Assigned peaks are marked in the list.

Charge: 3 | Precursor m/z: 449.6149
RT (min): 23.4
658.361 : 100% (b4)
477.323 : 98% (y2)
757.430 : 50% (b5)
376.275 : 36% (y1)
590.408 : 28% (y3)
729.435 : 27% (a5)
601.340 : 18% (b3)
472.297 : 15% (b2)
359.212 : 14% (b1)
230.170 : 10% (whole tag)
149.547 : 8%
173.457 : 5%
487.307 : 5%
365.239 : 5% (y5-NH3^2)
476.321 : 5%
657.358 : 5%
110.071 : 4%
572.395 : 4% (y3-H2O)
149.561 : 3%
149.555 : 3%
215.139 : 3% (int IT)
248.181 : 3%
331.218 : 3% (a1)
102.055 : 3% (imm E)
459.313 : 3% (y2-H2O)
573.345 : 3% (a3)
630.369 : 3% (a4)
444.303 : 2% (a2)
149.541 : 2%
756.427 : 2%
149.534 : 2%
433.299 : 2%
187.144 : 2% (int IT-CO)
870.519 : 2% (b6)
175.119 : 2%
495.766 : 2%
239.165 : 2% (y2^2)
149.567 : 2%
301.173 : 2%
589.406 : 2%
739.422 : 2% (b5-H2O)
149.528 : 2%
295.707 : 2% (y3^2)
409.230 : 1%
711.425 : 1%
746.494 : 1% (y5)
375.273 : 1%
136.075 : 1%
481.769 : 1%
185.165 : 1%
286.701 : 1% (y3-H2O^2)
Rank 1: [TMT6plex]-ELEGVITK[TMT6plex]
Probability correct: 0.99
Formula: C55[13C]8H109N11[15N]2O18
Intensity explained: 86%
Backbone bonds with an ion: 7 of 7
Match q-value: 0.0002
Protein match: General vesicular transport factor p115 (USO1, O60763)
Location: 619-626
Protein's organism: Homo sapiens

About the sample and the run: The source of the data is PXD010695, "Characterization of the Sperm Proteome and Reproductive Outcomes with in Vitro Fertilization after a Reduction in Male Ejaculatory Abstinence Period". The sample under study is from Homo sapiens. Recorded for this sample: material: sperm from semen; clinical group: normal. Digestion: trypsin. The measurements used Orbitrap Fusion as the mass spectrometer and HCD for fragmentation.